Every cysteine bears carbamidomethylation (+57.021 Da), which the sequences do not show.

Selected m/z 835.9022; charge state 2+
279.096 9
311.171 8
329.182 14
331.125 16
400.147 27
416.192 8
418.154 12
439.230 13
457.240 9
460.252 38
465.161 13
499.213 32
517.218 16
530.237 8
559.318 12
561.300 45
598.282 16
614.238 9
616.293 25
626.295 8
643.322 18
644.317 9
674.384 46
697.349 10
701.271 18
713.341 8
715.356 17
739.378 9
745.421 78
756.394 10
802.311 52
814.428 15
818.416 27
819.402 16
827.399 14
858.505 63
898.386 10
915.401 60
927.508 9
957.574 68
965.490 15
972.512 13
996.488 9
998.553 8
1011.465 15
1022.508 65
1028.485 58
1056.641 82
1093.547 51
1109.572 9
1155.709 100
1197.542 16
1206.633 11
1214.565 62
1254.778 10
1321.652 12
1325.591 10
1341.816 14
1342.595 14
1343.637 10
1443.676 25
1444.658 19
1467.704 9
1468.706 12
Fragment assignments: y9 1022.508 | y10 1093.547 | y7 818.416 | y8 965.490 | b4 465.161 | y13-NH3 iso1 1468.706 | y5 559.318 | y12 1321.652 | y11 1206.633 | y13-NH3 1467.704
Top candidate: GEYDLAGFCVGVVER
Estimated probability: 0.90
Mods: only the fixed ones | Formula: C73H111N19O24S | Error: +7.7 ppm | Explained intensity: 15% | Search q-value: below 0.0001 | Precursor neutral mass: 1669.790 Da
Likely also present: SDQSVVVVLAITPTSR/2 at m/z 836.47, with b3 331.125 | b4 418.154 | y4 460.252 | y5 561.300 | b6 616.293 | y6 674.384 | y7 745.421 | b8 814.428 | y8 858.505 | y9 957.574 | b10 998.553 | y10 1056.641 | y11 1155.709 | y12 1254.778 | y13 1341.816

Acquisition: Material from Myxococcus xanthus DK 1622 was analysed. Digestion of the proteins employed trypsin. The fragmentation method was HCD, and the measurements were made on Orbitrap Exploris 480.